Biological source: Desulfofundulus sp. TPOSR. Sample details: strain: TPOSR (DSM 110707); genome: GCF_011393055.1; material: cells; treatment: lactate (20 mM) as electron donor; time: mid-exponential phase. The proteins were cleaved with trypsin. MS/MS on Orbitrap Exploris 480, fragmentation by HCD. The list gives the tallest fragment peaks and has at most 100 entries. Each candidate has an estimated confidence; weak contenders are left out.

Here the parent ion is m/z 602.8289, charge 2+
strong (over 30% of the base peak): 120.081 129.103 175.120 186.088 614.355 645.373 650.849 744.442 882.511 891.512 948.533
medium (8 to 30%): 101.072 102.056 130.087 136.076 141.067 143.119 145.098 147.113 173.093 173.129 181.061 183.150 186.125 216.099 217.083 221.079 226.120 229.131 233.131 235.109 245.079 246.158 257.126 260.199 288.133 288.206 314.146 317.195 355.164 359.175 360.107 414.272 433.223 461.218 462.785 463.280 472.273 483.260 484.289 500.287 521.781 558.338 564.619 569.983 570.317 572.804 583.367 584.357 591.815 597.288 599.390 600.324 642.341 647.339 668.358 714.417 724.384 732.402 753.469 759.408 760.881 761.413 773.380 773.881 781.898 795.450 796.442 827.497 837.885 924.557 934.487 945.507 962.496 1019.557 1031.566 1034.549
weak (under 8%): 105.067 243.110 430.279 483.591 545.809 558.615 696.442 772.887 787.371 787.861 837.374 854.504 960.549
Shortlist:
1) GGAAGFVSQIAAR (99%)
Modified residues: none; Matched intensity: 33%; Backbone bonds with an ion: 11 of 12; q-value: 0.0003; Neutral mass: 1203.643 Da
Ions assigned:
* 175.12 = y1
* 246.16 = y2
* 317.20 = y3
* 430.28 = y4
* 558.34 = y5
* 645.37 = y6
* 744.44 = y7
* 891.51 = y8
* 948.53 = y9
* 545.81 = y11++
* 186.09 = b3
* 257.13 = b4
* 314.15 = b5
* 461.22 = b6
* 229.13 = y2-NH3
* 433.22 = a6
* 101.07 = Imm-Q
* 120.08 = Imm-F